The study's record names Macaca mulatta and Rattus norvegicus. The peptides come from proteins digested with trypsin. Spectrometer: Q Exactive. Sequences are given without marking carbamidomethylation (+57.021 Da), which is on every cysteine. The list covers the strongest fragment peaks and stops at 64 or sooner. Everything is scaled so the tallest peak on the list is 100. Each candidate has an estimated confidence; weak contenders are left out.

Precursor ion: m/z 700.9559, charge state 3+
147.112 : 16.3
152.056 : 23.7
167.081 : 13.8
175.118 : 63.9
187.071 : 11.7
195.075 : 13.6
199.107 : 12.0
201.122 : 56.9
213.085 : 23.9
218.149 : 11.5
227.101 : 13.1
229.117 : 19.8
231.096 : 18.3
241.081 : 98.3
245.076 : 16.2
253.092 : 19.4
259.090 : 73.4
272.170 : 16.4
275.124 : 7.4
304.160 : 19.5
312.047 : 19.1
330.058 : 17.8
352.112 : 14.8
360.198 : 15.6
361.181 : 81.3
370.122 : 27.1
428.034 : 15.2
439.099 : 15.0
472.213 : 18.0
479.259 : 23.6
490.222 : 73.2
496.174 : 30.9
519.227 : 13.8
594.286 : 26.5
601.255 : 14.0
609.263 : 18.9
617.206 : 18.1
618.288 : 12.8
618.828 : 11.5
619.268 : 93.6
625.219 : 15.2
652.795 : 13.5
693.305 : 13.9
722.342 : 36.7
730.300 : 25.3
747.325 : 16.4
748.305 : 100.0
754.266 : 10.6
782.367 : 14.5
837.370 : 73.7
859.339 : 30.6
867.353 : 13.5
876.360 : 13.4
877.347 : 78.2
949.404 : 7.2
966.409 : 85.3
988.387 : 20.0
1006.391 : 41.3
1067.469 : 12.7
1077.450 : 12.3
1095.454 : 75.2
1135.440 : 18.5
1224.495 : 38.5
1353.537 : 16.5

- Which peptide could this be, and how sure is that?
  DLIHDQDEEEEEEEGQ(+0.98)R, very strong, 98%

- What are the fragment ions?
  y(6)	748.31
internal EE-18	241.08
y(5)	619.27
b(8)	966.41
y(3)	361.18
y(7)	877.35
b(9)	1095.45
b(7)	837.37
internal EE	259.09
y(4)	490.22
y(1)	175.12
a(2)	201.12
y(8)	1006.39
b(10)	1224.50
b(6)	722.34
internal HDQD	496.17
y(7)-18	859.34
b(5)	594.29
y(6)-18	730.30
b(4)	479.26
y(8)-18	988.39
b(2)	229.12
y(2)	304.16
internal HD	253.09
y(9)	1135.44
internal EE-28	231.10
y(4)-18	472.21
b(11)	1353.54
internal DE	245.08
y(5)-18	601.26
b(9)-18	1077.45
internal EG	187.07